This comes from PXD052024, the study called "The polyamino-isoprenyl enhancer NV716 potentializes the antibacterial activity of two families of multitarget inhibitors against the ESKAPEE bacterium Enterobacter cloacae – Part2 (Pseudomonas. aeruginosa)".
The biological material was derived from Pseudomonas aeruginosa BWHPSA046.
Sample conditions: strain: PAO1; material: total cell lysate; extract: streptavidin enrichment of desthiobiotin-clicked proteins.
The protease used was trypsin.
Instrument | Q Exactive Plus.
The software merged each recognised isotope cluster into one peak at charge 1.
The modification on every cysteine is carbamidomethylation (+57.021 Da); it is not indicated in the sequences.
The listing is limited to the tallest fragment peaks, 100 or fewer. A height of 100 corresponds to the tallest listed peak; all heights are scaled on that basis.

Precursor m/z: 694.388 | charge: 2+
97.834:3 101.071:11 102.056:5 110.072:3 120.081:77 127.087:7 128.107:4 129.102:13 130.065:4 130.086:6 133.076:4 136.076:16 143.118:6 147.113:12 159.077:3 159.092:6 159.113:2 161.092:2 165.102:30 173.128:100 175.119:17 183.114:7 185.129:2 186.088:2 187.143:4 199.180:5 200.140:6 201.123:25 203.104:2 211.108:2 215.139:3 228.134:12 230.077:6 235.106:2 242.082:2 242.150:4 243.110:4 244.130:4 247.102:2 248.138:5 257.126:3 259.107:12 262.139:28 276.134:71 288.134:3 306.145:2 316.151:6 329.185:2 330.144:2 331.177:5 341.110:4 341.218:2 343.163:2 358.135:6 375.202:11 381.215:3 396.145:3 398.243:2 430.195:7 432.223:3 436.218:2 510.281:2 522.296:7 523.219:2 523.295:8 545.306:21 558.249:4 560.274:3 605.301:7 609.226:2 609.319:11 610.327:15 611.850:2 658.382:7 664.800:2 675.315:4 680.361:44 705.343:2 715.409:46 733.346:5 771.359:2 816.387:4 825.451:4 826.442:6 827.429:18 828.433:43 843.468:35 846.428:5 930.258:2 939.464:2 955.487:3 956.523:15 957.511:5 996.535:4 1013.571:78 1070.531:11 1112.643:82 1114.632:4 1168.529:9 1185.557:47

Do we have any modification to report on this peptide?
None to report.

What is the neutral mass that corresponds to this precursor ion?
Evaluating 2 × (m/z − 1.00728) gives 1386.761 Da.

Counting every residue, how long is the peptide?
Residues: 13.

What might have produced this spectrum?
FQVGLQGLGIAER, probability 99%

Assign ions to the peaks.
{"y1 +R": 175.119, "y6": 658.382, "y7 +G": 715.409, "y11": 1112.643, "b2 +FQ": 276.134, "b3 +V": 375.202, "b4 +G": 432.223, "b5 +L": 545.306, "b8 +QGL": 843.468, "b10 +GI": 1013.571, "y12-H2O 2+": 611.850, "b2-NH3": 259.107, "b8-H2O": 825.451, "b8-NH3": 826.442, "b10-NH3": 996.535, "a2": 248.138, "internal-IA": 185.129, "internal-QG": 186.088, "internal-QV-CO": 200.140, "internal-QV": 228.134, "internal-LQ": 242.150, "internal-GLGI": 341.218, "imm. Q": 101.071, "imm. E": 102.056, "imm. F": 120.081}

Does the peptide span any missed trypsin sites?
There are none.